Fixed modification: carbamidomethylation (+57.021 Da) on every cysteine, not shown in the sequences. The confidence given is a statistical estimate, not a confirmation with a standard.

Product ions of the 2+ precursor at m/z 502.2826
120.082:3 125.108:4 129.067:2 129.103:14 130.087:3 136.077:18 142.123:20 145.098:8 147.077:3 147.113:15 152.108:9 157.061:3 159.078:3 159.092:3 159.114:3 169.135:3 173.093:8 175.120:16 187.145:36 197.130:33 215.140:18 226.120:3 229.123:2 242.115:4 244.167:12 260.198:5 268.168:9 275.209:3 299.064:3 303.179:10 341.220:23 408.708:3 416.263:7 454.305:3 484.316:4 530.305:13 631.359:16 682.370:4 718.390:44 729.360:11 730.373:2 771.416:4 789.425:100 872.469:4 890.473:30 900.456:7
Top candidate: LTASTNLGAR
Certainty: 0.99
Modified residues: none
Monoisotopic mass: 1002.5458 Da
Precursor error: +4.8 ppm
Order not fixed by the main ion series: G8-A9
What each peak is: 175.120 y1 +R, 303.179 y3 +GA, 416.263 y4 +L, 530.305 y5 +N, 631.359 y6 +T, 718.390 y7 +S, 789.425 y8 +A, 890.473 y9 +T, 215.140 b2 +LT, 771.416 y8-H2O, 872.469 y9-H2O, 197.130 b2-H2O, 268.168 b3-H2O, 187.145 a2, 129.067 internal GA, 145.098 internal TA-CO, 159.078 internal AS, 173.093 internal TA

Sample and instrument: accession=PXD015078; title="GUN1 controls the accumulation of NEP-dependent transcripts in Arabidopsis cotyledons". The sample comes from Arabidopsis thaliana. Sample details: strain: Col-0; genotype: wild type; material: seedlings (cotyledons); treatment: none (no lincomycin); time: 6 days after sowing; extract: soluble protein fraction. Cleavage enzyme: trypsin. The instrument used was Q Exactive.